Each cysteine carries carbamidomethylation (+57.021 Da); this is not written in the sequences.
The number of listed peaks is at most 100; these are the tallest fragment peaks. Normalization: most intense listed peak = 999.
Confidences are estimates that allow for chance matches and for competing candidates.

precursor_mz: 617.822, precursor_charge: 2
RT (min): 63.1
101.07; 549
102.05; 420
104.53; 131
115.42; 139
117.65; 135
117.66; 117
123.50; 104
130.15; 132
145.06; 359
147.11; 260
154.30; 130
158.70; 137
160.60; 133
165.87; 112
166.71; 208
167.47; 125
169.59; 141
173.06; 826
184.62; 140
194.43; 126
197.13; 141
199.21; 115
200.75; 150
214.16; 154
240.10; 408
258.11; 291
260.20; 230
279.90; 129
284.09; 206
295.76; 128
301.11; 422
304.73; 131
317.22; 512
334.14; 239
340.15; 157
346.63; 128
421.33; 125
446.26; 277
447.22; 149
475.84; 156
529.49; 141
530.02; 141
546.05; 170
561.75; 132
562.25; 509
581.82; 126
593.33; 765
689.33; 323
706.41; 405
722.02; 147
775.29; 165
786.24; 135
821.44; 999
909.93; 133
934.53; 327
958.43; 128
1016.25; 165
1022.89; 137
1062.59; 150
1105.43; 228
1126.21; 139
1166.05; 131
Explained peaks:
y7 821.44
b1 173.06
y5 593.33
imm Q 101.07
y3 317.22
b2 301.11
imm E 102.05
y6 706.41
a1 145.06
y8 934.53
y4 446.26
y1 147.11
int. FEG 334.14
y2 260.20
b2-NH3 284.09
y9 1062.59
int. IFEG 447.22
First choice: (carb)-EQIDIFEGIK
Conf.: 99%
Not ruled out: n/a
Modified residues: carbamylation on the N-terminus
Calculated monoisotopic mass: 1233.6241 Da
Matched intensity: 49%
Backbone bonds with an ion: 9 of 9
Taxon: Homo sapiens
Order taken from the database: none

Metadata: Sample from Homo sapiens. Conditions of this sample: clinical group: histologically normal; time: adult; material: heart; extract: basic reversed-phase peptide fractionation; method: basic reversed-phase fractionation, LTQ Orbitrap Velos; fraction: 03. Proteolysis was carried out with trypsin. Fragmentation: HCD.